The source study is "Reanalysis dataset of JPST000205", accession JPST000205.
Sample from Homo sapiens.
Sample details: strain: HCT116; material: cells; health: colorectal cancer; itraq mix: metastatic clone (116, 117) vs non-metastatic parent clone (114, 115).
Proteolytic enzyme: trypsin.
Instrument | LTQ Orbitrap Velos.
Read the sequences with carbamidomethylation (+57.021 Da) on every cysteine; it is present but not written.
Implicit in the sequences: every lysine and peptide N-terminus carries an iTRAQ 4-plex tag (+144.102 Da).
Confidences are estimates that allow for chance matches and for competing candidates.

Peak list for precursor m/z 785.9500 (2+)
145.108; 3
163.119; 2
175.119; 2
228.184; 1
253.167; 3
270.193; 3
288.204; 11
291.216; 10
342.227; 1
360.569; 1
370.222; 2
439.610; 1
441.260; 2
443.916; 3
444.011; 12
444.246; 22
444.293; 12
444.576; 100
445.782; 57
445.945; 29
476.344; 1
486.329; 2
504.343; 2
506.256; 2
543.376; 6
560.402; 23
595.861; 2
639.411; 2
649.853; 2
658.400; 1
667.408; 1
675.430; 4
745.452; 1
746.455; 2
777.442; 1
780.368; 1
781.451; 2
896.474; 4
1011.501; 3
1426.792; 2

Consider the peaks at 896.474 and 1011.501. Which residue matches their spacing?
Here the gap is 115.027, a match for aspartate (D) with its residue mass of 115.027.

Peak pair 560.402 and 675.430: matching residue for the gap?
The two peaks differ by 115.028; this matches aspartate (D), residue mass 115.027.

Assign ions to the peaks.
291.216 y1 +K | 560.402 y3 +IR | 675.430 y4 +D | 504.343 b2 +SK | 667.408 b3 +Y | 781.451 b4 +N | 896.474 b5 +D | 1011.501 b6 +D | 506.256 b6(2+) | 543.376 y3-NH3 | 658.400 y4-NH3 | 444.246 y6-NH3(2+) | 486.329 b2-H2O | 476.344 a2 | 639.411 a3 | 777.442 prec-NH3(2+) | 145.108 tag ion

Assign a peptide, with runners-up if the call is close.
SKYNDDIRK [99%]

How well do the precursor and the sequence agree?
Theory gives m/z 785.9493; the error is then +0.9 ppm.

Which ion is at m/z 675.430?
The ion observed at m/z 675.430 is y4. It represents the last 4 residues (DIRK), charge 1+.